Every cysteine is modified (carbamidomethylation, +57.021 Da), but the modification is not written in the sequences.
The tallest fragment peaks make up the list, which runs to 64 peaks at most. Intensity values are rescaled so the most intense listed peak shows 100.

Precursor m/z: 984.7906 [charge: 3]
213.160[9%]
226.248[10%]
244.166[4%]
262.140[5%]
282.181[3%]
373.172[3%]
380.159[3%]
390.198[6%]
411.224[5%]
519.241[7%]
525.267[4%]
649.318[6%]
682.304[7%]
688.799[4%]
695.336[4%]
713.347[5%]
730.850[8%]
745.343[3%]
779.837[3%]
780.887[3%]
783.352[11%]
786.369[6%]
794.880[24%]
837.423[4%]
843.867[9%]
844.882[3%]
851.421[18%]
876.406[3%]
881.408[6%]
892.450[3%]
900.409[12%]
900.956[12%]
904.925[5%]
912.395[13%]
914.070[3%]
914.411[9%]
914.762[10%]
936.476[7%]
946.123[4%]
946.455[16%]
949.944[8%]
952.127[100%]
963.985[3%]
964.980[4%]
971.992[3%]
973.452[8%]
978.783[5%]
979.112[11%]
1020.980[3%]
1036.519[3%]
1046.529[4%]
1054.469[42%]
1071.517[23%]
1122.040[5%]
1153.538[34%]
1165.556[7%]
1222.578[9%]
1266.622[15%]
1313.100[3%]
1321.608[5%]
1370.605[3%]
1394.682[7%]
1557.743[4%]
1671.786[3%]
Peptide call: IVS[Phospho]ENSTPVHHNYQIVAAETYEQDK (0.50); else LVS[Phospho]ENSTPVHHNYQIVAAETYEQDK (0.50)
Mass alone cannot separate the I and L versions.
Observed mass: 2951.350 Da
Peaks accounted for, taking the likeliest candidate: b2+ at 213.160, y2+ at 262.140, b3-H3PO4+ at 282.181, y3-NH3+ at 373.172, b3+ at 380.159, y3+ at 390.198, b4-H3PO4+ at 411.224, y4+ at 519.241, b5-H3PO4+ at 525.267, b12-H3PO4++ at 649.318, y5+ at 682.304, b7-H3PO4+ at 713.347, b13-H3PO4++ at 730.850, b13++ at 779.837, y6+ at 783.352, b14-H3PO4++ at 794.880, b14++ at 843.867, b15-H3PO4++ at 851.421, b15++ at 900.409, b16-H3PO4++ at 900.956, y15++ at 904.925, y7+ at 912.395, y23+++ at 914.070, y23+++ isotope at 914.411, b17-H3PO4++ at 936.476, b16++ at 949.944, precursor-H3PO4+++ at 952.127, b18-H3PO4++ at 971.992, y16++ at 973.452, precursor-H2O+++ at 978.783, precursor-NH3+++ at 979.112, b18++ at 1020.980, b19-H3PO4++ at 1036.519, b10-H3PO4+ at 1046.529, y9+ at 1054.469, y18++ at 1071.517, y19++ at 1122.040, y10+ at 1153.538, y20++ at 1165.556, y21++ at 1222.578, y11+ at 1266.622, y23-H3PO4++ at 1321.608, y23++ at 1370.605, y12+ at 1394.682, y13+ at 1557.743, y14+ at 1671.786

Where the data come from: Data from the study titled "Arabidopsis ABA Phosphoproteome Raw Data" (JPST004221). Derived from Arabidopsis thaliana. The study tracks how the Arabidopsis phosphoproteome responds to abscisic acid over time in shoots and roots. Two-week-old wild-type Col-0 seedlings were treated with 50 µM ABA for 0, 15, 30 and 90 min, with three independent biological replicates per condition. The sample: strain: Col-0; genotype: wild type; material: shoot; treatment: abscisic acid (ABA); dose: 50 µM; time: 90 min; extract: phosphopeptide enrichment (HAMMOC). The digestion used trypsin. Fragmentation was carried out by HCD, with Q Exactive as the instrument.